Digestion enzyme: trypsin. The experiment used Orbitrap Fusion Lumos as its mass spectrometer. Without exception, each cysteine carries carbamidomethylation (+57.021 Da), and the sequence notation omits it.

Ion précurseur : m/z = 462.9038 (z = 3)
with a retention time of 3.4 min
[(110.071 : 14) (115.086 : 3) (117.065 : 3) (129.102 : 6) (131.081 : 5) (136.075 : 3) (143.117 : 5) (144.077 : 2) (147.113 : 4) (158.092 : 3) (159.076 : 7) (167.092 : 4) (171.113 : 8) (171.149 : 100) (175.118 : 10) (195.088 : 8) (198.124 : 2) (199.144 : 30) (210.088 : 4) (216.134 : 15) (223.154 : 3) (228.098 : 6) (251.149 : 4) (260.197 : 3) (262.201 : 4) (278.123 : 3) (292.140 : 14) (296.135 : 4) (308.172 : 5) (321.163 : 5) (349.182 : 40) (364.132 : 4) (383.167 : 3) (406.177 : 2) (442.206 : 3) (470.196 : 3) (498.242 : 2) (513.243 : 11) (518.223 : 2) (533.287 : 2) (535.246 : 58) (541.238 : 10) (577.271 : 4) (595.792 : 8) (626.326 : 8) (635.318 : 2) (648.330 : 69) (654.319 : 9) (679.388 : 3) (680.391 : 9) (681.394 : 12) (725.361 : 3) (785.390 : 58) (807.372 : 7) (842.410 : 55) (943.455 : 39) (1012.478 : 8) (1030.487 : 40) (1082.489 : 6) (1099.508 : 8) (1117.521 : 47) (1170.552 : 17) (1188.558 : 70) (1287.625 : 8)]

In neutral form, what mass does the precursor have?
1385.690 Da. Working: subtract the proton mass 1.00728 from the m/z, then multiply by 3.

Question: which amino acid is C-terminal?
Arginine (R).

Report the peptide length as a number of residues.
Number of residues: 14.

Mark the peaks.
imm H = 110.07, AS-CO internal = 131.08, VA-CO internal = 143.12, y1-NH3 = 158.09, AS internal = 159.08, GH-CO internal = 167.09, VA internal = 171.11, a2 = 171.15, y1 = 175.12, GH internal = 195.09, b2 = 199.14, HL-CO internal = 223.15, HL internal = 251.15, TGH-H2O internal = 278.12, TGH internal = 296.14, GHL internal = 308.17, y3 = 349.18, STGH internal = 383.17, y5-NH3 = 518.22, y5 = 535.25, y13-H2O(2+) = 635.32, y6 = 648.33, y7 = 785.39, y8 = 842.41, y9 = 943.46, y10-H2O = 1012.48, y10 = 1030.49, y11-H2O = 1099.51, y11 = 1117.52, y12-H2O = 1170.55, y12 = 1188.56, y13 = 1287.63

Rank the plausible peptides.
{"VVASSTGHLADSSR": "99%"}

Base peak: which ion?
The peak at m/z 171.149 is a2: the first 2 residues (VV), charge 1+, minus CO.

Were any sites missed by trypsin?
None were missed.

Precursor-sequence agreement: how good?
With a calculated m/z of 462.9039, the error comes to -0.2 ppm.